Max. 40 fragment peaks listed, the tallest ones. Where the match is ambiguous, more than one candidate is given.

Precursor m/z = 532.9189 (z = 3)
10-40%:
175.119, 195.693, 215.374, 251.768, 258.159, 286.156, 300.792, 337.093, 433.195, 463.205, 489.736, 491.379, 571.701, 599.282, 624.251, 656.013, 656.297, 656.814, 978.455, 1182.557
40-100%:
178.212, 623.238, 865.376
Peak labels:
175.119 y1
258.159 a2
286.156 b2
433.195 y5(2+)
463.205 y3
489.736 y6(2+)
623.238 y4
656.297 y9(2+)
865.376 y5
978.455 y6
1182.557 y8
Best candidate: VWEGFIK[GG]C[Carbamidomethyl]C[Carbamidomethyl]QR
Confidence: 99%
Mods: a diglycine remnant of ubiquitin on K7, carbamidomethylation on C8 and carbamidomethylation on C9
Theoretical neutral mass: 1595.7337 Da
Intensity explained: 54%
Cleavages seen: 7 of 10
From protein: Symplekin (SYMPK, Q92797)
Measured neutral mass: 1595.735 Da
Residues the ladder does not order: V1-W2, G4-F5, C9-Q10

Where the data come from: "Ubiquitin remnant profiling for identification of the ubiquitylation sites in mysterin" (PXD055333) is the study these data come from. Sample species: Homo sapiens. Experimental condition: strain: HEK293T; material: cells; extract: K-ε-GG ubiquitin remnant peptide enrichment. The peptides result from digestion with trypsin. Instrument = Orbitrap Fusion Lumos; fragmentation = HCD.